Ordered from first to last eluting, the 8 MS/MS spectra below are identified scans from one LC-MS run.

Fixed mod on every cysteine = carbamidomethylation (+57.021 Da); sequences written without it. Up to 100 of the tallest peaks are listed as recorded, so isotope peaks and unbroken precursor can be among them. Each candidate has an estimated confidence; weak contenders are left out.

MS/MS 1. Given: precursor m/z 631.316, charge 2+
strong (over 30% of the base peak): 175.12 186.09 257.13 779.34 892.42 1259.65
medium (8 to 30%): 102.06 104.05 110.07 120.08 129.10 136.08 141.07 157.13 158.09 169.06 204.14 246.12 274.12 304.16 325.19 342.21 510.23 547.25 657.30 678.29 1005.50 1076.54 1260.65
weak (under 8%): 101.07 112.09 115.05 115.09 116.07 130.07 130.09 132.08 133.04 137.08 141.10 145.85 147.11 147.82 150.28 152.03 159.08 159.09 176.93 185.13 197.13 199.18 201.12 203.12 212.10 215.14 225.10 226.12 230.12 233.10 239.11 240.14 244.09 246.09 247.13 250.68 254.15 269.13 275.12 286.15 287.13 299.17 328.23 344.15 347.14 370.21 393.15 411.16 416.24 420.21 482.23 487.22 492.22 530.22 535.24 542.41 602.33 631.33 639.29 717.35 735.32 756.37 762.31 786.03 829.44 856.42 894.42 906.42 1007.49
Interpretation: ANAIITMNEER - 99%
Molecular formula: C51H88N16O19S
Precursor neutral mass: 1260.617 Da
Explained peaks: 102.06 [imm(E)], 104.05 [imm(M)], 112.09 [imm(R-NH3)], 157.13 [int. AI-CO], 158.09 [a2], 169.06 [b2-NH3], 175.12 [y1], 185.13 [int. AI], 186.09 [b2], 197.13 [int. IT-H2O], 215.14 [int. IT], 233.10 [int. TM], 239.11 [b3-H2O], 244.09 [int. NE], 246.09 [int. MN], 257.13 [b3], 286.15 [y2-H2O], 287.13 [y2-NH3], 299.17 [int. NAI], 304.16 [y2], 342.21 [a4], 347.14 [int. TMN], 370.21 [b4], 530.22 [y4-NH3], 547.25 [y4], 678.29 [y5], 762.31 [y6-NH3], 779.34 [y6], 892.42 [y7], 1005.50 [y8], 1076.54 [y9]

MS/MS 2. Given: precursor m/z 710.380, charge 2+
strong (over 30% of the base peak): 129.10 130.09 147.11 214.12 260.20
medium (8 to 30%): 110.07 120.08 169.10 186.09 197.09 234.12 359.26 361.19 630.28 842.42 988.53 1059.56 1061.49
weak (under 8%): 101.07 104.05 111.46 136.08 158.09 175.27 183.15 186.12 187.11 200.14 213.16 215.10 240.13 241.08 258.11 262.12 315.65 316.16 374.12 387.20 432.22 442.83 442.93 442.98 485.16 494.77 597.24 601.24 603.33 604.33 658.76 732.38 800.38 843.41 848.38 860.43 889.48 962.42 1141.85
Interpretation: VNFAKQEEDVLK - 99%
Molecular formula: C63H102N16O21
Precursor neutral mass: 1418.745 Da
Explained peaks: 101.07 [imm(Q)], 120.08 [imm(F)], 129.10 [y1-H2O], 130.09 [y1-NH3], 147.11 [y1], 186.12 [a2], 187.11 [int. DV-CO], 197.09 [b2-NH3], 200.14 [int. AK], 213.16 [int. VL], 214.12 [b2], 215.10 [int. DV], 234.12 [int. NF-CO], 258.11 [int. QE], 260.20 [y2], 262.12 [int. NF], 359.26 [y3], 361.19 [b3], 374.12 [int. EED], 432.22 [b4], 494.77 [y8++], 603.33 [y5], 732.38 [y6], 842.42 [y7-H2O], 843.41 [y7-NH3], 860.43 [y7], 988.53 [y8], 1059.56 [y9], 1061.49 [b9]

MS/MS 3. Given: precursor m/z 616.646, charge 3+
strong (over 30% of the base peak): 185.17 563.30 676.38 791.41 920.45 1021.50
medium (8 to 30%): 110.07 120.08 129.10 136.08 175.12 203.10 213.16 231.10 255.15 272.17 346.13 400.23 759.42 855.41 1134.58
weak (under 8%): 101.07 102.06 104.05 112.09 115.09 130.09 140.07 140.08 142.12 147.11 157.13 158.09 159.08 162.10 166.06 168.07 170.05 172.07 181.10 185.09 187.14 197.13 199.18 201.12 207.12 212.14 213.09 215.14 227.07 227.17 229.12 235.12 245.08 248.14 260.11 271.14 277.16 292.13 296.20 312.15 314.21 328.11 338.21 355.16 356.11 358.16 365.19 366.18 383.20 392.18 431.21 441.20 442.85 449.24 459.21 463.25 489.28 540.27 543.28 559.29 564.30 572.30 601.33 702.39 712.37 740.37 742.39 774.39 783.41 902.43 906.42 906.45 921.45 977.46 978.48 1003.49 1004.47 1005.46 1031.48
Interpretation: [-17.0265]-QLLMDRDPHGNVQVSR - 90%
Molecular formula: C77H126N26O25S
Precursor neutral mass: 1846.916 Da
Explained peaks: 101.07 [imm(Q)], 104.05 [imm(M)], 110.07 [imm(H)], 112.09 [imm(R-NH3)], 158.09 [y1-NH3], 175.12 [y1], 197.13 [a2], 338.21 [b3], 489.28 [y4], 702.39 [y6], 740.37 [b6], 742.39 [y7-NH3], 759.42 [y7], 855.41 [b7]

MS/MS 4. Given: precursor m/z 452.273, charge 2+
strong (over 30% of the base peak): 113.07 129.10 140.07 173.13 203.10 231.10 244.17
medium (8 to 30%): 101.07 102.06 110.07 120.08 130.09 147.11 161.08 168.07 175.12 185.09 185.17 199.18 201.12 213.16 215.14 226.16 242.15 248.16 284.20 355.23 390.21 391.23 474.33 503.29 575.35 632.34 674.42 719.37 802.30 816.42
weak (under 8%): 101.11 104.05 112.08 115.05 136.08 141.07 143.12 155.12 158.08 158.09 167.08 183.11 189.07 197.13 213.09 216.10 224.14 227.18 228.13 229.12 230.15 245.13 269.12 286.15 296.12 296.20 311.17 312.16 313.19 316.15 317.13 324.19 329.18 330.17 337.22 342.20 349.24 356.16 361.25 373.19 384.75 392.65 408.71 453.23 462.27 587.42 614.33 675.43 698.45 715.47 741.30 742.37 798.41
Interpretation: GMQLLITK - 90%
Molecular formula: C40H74N10O11S
Precursor neutral mass: 902.531 Da
Explained peaks: 101.11 [imm(K)], 104.05 [imm(M)], 129.10 [y1-H2O], 130.09 [y1-NH3], 147.11 [y1], 161.08 [a2], 189.07 [b2], 230.15 [y2-H2O], 248.16 [y2], 317.13 [b3], 349.24 [y6-H2O++], 361.25 [y3], 474.33 [y4], 587.42 [y5], 698.45 [y6-NH3], 715.47 [y6]
Probable second peptide in the scan: TEVLAFPK (2+, m/z 452.76): 231.10 [b2], 244.17 [y2], 330.17 [b3], 391.23 [y3], 462.27 [y4], 575.35 [y5], 674.42 [y6]

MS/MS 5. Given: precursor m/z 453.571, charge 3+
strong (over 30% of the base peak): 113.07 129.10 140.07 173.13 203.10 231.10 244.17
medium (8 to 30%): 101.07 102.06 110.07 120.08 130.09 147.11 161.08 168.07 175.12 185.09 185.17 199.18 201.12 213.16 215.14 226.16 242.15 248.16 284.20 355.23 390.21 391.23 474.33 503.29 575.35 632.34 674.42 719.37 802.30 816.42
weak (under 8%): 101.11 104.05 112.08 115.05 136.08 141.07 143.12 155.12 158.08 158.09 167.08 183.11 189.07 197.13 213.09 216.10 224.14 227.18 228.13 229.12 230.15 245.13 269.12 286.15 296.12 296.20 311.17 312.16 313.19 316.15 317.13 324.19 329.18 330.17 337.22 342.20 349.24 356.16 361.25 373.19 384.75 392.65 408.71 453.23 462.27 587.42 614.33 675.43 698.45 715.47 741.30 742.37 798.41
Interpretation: GGITVDPSELSQR - 90%
Molecular formula: C56H95N17O22
Precursor neutral mass: 1357.691 Da
Explained peaks: 102.06 [imm(E)], 115.05 [b2], 158.09 [y1-NH3], 175.12 [y1], 228.13 [b3], 286.15 [y2-NH3], 311.17 [b4-H2O], 329.18 [b4], 373.19 [y3-NH3], 390.21 [y3], 408.71 [y7++], 503.29 [y4], 614.33 [y5-H2O], 632.34 [y5], 719.37 [y6], 798.41 [y7-H2O], 816.42 [y7]
Probable second peptide in the scan: TEVLAFPK (2+, m/z 452.76): 147.11 [y1], 231.10 [b2], 244.17 [y2], 330.17 [b3], 391.23 [y3], 462.27 [y4], 575.35 [y5], 674.42 [y6]

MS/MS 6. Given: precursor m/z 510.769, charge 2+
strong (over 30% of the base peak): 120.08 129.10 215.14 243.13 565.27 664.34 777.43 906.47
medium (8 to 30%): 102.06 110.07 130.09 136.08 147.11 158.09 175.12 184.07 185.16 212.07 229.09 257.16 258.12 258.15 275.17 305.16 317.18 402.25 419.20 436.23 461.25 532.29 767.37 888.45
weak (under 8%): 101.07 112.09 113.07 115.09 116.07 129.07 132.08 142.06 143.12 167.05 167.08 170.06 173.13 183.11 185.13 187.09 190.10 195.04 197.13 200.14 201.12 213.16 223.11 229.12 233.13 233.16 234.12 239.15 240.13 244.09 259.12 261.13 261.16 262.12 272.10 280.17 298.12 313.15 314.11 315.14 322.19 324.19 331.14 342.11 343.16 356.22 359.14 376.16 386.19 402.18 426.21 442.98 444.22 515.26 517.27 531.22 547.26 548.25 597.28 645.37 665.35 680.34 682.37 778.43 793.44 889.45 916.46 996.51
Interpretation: NNFLAWQK - 99%
Molecular formula: C48H69N13O12
Precursor neutral mass: 1019.523 Da
Explained peaks: 101.07 [imm(Q)], 120.08 [imm(F)], 129.10 [y1-H2O], 130.09 [y1-NH3], 147.11 [y1], 212.07 [b2-NH3], 229.09 [b2], 257.16 [y2-H2O], 258.15 [y2-NH3], 275.17 [y2], 359.14 [b3-NH3], 376.16 [b3], 386.19 [int. AWQ], 444.22 [y3-NH3], 461.25 [y3], 515.26 [y4-NH3], 532.29 [y4], 645.37 [y5]
Probable second peptide in the scan: IELVENFR (2+, m/z 510.28): 175.12 [y1], 243.13 [b2], 322.19 [y2], 356.22 [b3], 436.23 [y3], 565.27 [y4], 664.34 [y5], 777.43 [y6], 906.47 [y7]

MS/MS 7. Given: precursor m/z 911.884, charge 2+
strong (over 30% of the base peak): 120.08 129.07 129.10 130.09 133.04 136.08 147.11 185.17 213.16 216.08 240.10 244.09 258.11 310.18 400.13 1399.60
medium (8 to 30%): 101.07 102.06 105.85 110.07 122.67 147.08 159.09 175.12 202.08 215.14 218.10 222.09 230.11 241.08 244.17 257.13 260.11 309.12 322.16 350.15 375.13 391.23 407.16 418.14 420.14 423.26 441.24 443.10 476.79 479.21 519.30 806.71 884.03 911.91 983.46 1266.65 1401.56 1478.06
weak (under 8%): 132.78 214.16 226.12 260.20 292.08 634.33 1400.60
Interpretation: EQCMQYWYDQMLK - 99%
Molecular formula: C80H115N19O24S3
Precursor neutral mass: 1821.753 Da
Explained peaks: 101.07 [imm(Q)], 102.06 [a1], 129.10 [y1-H2O], 130.09 [y1-NH3], 133.04 [imm(C(cam))], 136.08 [imm(Y)], 147.11 [y1], 159.09 [imm(W)], 230.11 [a2], 240.10 [b2-H2O], 241.08 [b2-NH3], 258.11 [b2], 260.20 [y2], 375.13 [int. DQM], 391.23 [y3], 400.13 [b3-H2O], 407.16 [int. YDQ], 418.14 [b3], 420.14 [int. QCM], 519.30 [y4], 634.33 [y5], 983.46 [y7]

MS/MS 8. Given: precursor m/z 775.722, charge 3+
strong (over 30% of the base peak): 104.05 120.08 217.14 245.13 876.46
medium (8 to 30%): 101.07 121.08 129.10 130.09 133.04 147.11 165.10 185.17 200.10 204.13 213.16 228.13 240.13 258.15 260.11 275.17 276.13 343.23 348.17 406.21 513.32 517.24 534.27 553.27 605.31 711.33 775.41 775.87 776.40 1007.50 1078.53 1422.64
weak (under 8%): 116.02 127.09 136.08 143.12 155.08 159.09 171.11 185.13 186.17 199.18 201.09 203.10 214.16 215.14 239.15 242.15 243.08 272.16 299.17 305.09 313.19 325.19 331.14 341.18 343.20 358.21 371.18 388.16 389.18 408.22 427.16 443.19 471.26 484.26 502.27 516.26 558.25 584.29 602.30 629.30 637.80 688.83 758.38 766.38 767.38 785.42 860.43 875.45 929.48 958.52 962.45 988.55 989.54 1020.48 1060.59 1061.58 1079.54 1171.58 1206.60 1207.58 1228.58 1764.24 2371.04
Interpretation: MIIGSLTSGCVQAMTGLAQMQK - 99%
Molecular formula: C96H169N27O31S4
Precursor neutral mass: 2324.144 Da
Explained peaks: 101.07 [imm(Q)], 104.05 [imm(M)], 129.10 [y1-H2O], 130.09 [y1-NH3], 133.04 [imm(C(cam))], 143.12 [int. IG-CO], 147.11 [y1], 171.11 [int. IG], 185.13 [int. LA], 200.10 [int. QA], 215.14 [int. LT], 217.14 [a2], 228.13 [int. VQ], 242.15 [int. GLA], 245.13 [b2], 258.15 [y2-NH3], 260.11 [int. CV], 272.16 [int. TGL], 275.17 [y2], 299.17 [int. VQA], 305.09 [int. SGC], 313.19 [int. LAQ], 331.14 [int. QAM], 343.20 [int. TGLA], 358.21 [b3], 388.16 [int. CVQ], 389.18 [y3-NH3], 406.21 [y3], 484.26 [b5-H2O], 502.27 [b5], 517.24 [y4-NH3], 534.27 [y4], 605.31 [y5], 758.38 [y7-NH3], 785.42 [b8-H2O], 876.46 [y8], 1007.50 [y9], 1020.48 [b10], 1078.53 [y10], 1079.54 [y10 M+1], 1206.60 [y11]

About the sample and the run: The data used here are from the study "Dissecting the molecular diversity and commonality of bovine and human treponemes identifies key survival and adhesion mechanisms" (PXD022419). Experimental condition: material: cell pellet. Digest: trypsin. Data were collected on Q Exactive.